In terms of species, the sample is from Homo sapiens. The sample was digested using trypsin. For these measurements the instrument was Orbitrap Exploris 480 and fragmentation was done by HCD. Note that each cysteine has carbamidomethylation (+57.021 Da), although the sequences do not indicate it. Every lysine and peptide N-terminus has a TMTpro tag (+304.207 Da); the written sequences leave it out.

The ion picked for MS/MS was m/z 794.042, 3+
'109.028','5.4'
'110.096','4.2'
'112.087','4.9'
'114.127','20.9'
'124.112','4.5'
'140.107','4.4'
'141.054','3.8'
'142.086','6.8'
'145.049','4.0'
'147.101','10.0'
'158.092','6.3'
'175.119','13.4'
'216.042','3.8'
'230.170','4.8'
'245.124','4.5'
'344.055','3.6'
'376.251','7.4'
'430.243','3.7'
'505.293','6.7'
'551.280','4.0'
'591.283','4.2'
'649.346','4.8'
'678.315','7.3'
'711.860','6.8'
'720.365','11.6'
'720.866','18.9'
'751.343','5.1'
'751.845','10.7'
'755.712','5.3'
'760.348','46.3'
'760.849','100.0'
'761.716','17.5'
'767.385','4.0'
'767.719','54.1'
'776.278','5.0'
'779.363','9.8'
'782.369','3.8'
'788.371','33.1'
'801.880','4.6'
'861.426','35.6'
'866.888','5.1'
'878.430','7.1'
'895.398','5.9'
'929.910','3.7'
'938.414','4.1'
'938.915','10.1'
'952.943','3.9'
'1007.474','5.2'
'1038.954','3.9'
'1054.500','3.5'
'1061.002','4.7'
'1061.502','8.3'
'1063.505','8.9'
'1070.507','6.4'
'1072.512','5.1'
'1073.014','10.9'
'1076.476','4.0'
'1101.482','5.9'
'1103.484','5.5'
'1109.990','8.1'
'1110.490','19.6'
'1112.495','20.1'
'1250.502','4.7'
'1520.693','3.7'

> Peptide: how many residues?
20 residues long.

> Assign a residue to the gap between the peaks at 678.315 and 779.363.
That is a gap of 101.048, so it matches threonine (T) (residue mass 101.048).

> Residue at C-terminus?
Arginine, symbol R.

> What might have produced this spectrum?
  AESGPDLRY(ph)EVTSGGGGTSR: 99%

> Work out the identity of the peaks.
ion	m/z
y1+	175.119
y7+	591.283
y8+	678.315
y9+	779.363
y10+	878.430
y11+	1007.474
y12+	1250.502
y14++	760.348
y18++	938.414
b1+	376.251
b2+	505.293
b4+	649.346
b6+	861.426
b10++	751.845
y1-NH3+	158.092
y2-NH3+	245.124
y14-H2O++	751.343
p-NH3+++	788.371
imm(R-NH3)	112.087
imm(Y(ph))	216.042

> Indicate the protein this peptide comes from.
Desmoplakin (DSP, P15924), residues 20 to 39.